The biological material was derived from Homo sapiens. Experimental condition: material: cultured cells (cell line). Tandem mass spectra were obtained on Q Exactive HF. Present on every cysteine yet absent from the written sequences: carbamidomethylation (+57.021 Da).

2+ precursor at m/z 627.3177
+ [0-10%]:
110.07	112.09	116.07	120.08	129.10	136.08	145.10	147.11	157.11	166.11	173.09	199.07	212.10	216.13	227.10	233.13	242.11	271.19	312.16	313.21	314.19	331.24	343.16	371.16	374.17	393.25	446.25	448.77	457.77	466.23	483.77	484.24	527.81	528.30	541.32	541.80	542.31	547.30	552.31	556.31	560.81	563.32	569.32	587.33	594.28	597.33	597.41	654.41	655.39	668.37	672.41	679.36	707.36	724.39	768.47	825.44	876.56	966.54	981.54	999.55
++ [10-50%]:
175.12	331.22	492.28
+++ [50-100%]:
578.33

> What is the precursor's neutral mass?
Evaluating 2 × (m/z − 1.00728) gives 1252.621 Da.

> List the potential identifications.
TAS[Phospho]ELLLDRR, very strong, 99%

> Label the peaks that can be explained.
578.33 (p-H3PO4²⁺), 331.22 (y2), 175.12 (y1), 492.28 (y8-H3PO4²⁺), 393.25 (y6²⁺), 825.44 (b8-H3PO4), 313.21 (y2-H2O), 655.39 (y5-NH3), 542.31 (y4-NH3), 457.77 (y7²⁺), 173.09 (b2), 242.11 (b3-H3PO4), 371.16 (b4-H3PO4), 145.10 (a2), 484.24 (b5-H3PO4), 768.47 (y6-NH3), 314.19 (y2-NH3), 112.09 (immonium R-NH3), 597.33 (b6-H3PO4), 981.54 (b9-H3PO4), 672.41 (y5), 528.30 (y9-H3PO4²⁺ 13C), 527.81 (y9-H3PO4²⁺), 448.77 (y7-H2O²⁺), 446.25 (y3), 541.32 (y4-H2O), 654.41 (y5-H2O), 157.11 (y1-H2O)

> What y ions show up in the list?
y1, y2, y3, y5, y6 and y7.